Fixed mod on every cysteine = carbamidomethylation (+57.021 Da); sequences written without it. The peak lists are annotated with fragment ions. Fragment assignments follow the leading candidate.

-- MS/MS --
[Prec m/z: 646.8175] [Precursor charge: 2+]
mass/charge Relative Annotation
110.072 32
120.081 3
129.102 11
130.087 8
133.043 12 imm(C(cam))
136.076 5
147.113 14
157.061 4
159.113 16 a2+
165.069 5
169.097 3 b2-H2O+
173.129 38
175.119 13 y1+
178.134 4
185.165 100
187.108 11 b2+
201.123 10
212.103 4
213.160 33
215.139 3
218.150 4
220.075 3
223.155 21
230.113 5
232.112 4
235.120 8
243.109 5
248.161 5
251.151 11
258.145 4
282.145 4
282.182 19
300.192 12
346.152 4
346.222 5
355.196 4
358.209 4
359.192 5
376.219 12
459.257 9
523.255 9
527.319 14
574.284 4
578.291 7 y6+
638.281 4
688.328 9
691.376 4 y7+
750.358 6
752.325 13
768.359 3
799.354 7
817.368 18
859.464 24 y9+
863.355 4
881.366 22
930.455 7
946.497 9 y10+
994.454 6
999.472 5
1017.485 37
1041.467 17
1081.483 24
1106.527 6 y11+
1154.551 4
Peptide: SVCSPALSTASGR
How sure: 90%
Not ruled out: none found
Modified residues: only the fixed ones; Formula: C51H89N17O20S; Matched intensity: 14%; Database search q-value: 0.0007; Neutral mass: 1291.620 Da

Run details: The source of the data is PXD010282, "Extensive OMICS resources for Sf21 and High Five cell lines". The study's record names Spodoptera frugiperda and Trichoplusia ni. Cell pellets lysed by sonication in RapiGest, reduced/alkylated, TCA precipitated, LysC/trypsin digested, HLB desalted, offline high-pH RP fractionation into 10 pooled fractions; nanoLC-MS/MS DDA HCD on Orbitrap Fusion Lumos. Sample details: strain: Sf21; material: cells; extract: tryptic peptides, high pH reversed-phase prefractionated; method: MaxQuant Andromeda peak list, HCD FTMS. The protein sample was treated with trypsin for digestion. The software merged each recognised isotope cluster into one peak at charge 1.